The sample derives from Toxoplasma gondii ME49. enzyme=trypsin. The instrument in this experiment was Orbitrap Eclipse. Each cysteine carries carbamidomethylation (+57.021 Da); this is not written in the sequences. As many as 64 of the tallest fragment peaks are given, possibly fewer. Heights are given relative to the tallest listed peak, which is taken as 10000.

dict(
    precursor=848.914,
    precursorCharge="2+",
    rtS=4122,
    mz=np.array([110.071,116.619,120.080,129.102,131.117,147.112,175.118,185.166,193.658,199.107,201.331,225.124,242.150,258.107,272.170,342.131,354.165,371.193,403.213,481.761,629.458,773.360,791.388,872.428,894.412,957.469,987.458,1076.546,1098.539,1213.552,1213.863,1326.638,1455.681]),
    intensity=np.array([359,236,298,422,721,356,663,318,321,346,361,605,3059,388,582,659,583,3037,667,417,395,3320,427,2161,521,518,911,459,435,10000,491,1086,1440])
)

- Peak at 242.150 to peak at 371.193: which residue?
  A difference of 129.043 is observed; it matches glutamate (E), residue mass 129.043.

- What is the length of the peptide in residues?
  The peptide has 15 residues.

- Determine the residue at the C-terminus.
  R, arginine.

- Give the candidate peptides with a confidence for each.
  #1 LQELPEDVPTGDMPR | 99%

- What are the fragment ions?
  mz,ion
175.118,y1
199.107,internal PT
225.124,b2-NH3
242.150,b2
258.107,internal QE
272.170,y2
342.131,internal PED
354.165,b3-NH3
371.193,b3
403.213,y3
773.360,y7
872.428,y8
987.458,y9
1213.552,y11
1326.638,y12
1455.681,y13

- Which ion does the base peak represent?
  At m/z 1213.552 the ion is y11, which denotes the last 11 residues (PEDVPTGDMPR), charge 1+.

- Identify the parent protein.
  DNA helicase (TGME49_243920, A0A125YSK8), residues 294 to 308.